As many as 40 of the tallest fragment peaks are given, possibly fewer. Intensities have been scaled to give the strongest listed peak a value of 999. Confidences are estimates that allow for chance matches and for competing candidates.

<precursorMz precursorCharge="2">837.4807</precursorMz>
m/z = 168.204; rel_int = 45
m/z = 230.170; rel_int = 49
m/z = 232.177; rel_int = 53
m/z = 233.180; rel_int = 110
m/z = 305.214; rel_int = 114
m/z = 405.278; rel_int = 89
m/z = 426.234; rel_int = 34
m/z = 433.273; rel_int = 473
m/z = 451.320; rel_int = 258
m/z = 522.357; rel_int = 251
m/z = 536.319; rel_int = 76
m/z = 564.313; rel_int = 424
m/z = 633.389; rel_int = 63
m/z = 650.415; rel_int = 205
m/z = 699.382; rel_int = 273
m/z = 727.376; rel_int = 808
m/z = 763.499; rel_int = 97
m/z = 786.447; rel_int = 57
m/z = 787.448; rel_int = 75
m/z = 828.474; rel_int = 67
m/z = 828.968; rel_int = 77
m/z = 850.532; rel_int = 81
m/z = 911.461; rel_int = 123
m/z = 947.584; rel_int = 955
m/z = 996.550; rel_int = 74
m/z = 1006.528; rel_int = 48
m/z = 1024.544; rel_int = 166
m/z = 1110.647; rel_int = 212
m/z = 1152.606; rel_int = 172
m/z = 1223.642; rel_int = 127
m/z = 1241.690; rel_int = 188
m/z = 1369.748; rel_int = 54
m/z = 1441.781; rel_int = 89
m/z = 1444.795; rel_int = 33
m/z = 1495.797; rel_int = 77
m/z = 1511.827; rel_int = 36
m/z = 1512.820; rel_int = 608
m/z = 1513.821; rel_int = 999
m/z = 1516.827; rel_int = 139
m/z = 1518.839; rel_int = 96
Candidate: [+304.2071]-QMYPSIQAK[+304.2071] [99%]
Chemical formula: C63[13C]14H126N14[15N]4O20S
Theoretical neutral mass: 1672.9468 Da
Precursor mass error: +0.1 ppm
Explained intensity: 68%
Backbone bonds with an ion: 8 of 8
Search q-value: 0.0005
From protein: Neurofibromin (Nf1, Q04690)
Location: 1989-1997
Taxon: Mus musculus
Precursor neutral mass: 1672.947 Da
Residues whose order the peaks leave open: none
Peaks accounted for: 305.214 intact tag, 405.278 a1, 426.234 int. PSIQ, 433.273 b1, 451.320 y1, 522.357 y2, 536.319 a2, 564.313 b2, 633.389 y3-NH3, 650.415 y3, 699.382 a3, 727.376 b3, 763.499 y4, 828.474 parent-H2O^2, 828.968 parent-NH3^2, 850.532 y5, 911.461 b5, 947.584 y6, 996.550 a6, 1006.528 b6-H2O, 1024.544 b6, 1110.647 y7, 1152.606 b7, 1223.642 b8, 1241.690 y8

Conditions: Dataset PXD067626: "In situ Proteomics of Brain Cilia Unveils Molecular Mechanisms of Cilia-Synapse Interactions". The sample analysed here came from Mus musculus. Enzymatic digestion was performed using trypsin. Ion dissociation was performed by HCD.